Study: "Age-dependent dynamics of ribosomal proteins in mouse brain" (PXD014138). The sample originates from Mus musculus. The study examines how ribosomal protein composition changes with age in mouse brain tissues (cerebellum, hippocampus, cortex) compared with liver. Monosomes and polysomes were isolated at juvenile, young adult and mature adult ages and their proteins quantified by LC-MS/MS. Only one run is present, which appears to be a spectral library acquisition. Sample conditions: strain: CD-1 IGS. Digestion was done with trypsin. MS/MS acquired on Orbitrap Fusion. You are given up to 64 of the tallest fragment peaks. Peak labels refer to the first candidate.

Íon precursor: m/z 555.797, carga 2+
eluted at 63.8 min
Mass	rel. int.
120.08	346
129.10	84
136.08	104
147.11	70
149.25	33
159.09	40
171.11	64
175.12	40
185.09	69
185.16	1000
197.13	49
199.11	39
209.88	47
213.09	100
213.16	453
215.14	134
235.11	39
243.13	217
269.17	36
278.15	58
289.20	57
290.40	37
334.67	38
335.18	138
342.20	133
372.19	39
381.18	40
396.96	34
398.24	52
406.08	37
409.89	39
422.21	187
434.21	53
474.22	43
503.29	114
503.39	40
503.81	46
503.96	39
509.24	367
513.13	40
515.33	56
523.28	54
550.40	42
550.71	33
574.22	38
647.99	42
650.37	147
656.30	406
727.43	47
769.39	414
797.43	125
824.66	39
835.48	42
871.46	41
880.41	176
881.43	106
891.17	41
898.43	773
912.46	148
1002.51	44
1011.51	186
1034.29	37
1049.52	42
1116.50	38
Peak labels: 147.11 = y1 +K; 278.15 = y2 +M; 335.18 = y3 +G; 422.21 = y4 +S; 509.24 = y5 +S; 656.30 = y6 +F; 769.39 = y7 +L; 898.43 = y8 +E; 1011.51 = y9 +L; 213.16 = b2 +VL; 342.20 = b3 +E; 129.10 = y1-H2O; 185.16 = a2; 215.14 = LE-CO internal; 235.11 = FS internal; 243.13 = LE internal; 120.08 = imm F
Peptide: VLELFSSGMK
Conf.: near certain, 99%
Mods: none
Formula: C50H83N11O15S
Calculated mass: 1109.5791 Da
Share of listed intensity explained: 65%
Species: Mus musculus
Order not fixed by the main ion series: none